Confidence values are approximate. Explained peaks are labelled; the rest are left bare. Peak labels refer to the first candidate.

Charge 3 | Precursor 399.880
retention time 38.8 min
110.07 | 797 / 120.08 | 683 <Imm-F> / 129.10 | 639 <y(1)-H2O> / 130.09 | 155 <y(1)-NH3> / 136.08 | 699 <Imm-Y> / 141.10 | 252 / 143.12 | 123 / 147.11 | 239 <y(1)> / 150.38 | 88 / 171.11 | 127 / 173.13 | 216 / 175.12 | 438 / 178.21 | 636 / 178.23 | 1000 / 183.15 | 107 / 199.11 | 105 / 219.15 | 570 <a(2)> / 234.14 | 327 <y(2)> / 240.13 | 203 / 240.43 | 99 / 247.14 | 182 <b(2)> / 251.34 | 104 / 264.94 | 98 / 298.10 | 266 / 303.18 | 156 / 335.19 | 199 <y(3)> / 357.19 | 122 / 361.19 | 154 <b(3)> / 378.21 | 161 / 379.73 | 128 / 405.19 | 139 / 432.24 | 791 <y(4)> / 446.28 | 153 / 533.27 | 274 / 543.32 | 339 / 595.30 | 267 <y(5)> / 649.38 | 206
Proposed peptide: VFNK[GG]YPTSK - 99%
PTMs: a diglycine remnant of ubiquitin on K4
Monoisotopic mass: 1196.6190 Da
Intensity explained: 44%
Backbone bonds with an ion: 7 of 8
Residues the ladder does not order: V1-F2

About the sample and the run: Sample species: Homo sapiens. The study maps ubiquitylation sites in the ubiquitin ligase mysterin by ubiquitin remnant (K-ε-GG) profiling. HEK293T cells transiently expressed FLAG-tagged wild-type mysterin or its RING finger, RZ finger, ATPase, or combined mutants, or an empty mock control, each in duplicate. Experimental condition: strain: HEK293T; material: cells; genotype: mysterin RZ finger mutant (H4509A) overexpression; extract: K-ε-GG ubiquitin remnant peptide enrichment. Proteins were cut into peptides with trypsin. Fragmentation was carried out by HCD, with Orbitrap Fusion Lumos as the instrument.